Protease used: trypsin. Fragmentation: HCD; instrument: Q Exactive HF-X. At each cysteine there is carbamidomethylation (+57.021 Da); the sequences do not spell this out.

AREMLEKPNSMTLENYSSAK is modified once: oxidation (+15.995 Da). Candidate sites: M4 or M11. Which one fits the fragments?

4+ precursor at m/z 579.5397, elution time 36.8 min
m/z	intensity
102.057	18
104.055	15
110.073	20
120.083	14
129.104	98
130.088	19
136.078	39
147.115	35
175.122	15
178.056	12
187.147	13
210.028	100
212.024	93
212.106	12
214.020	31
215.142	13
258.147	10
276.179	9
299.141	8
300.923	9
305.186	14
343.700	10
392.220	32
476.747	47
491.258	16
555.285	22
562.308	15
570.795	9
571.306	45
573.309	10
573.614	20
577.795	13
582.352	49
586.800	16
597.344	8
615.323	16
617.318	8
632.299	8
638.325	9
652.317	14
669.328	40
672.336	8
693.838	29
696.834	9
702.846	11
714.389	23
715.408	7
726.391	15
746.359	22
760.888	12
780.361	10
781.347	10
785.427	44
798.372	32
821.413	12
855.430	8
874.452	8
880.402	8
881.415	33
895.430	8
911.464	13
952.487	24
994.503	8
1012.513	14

M4 fits b(10)++ at 586.800, b(6)+ at 746.359 and b(7)+ at 874.452; the alternative, M11, fails to. The modification resides on M4; written in full, AREM(+15.99)LEKPNSMTLENYSSAK.

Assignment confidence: 99%
Assigned peaks: imm. E 102.057; imm. M 104.055; y(1)-H2O+ 129.104; y(1)-NH3+ 130.088; imm. Y 136.078; y(1)+ 147.115; internal PNS 299.141; y(3)+ 305.186; y(4)+ 392.220; y(5)+ 555.285; b(10)-H2O++ 577.795; b(10)++ 586.800; b(5)+ 617.318; b(11)++ 652.317; y(6)+ 669.328; b(12)-H2O++ 693.838; b(12)++ 702.846; b(6)+ 746.359; y(7)-H2O+ 780.361; y(7)-NH3+ 781.347; y(7)+ 798.372; b(7)+ 874.452; y(8)+ 911.464; y(9)-H2O+ 994.503; y(9)+ 1012.513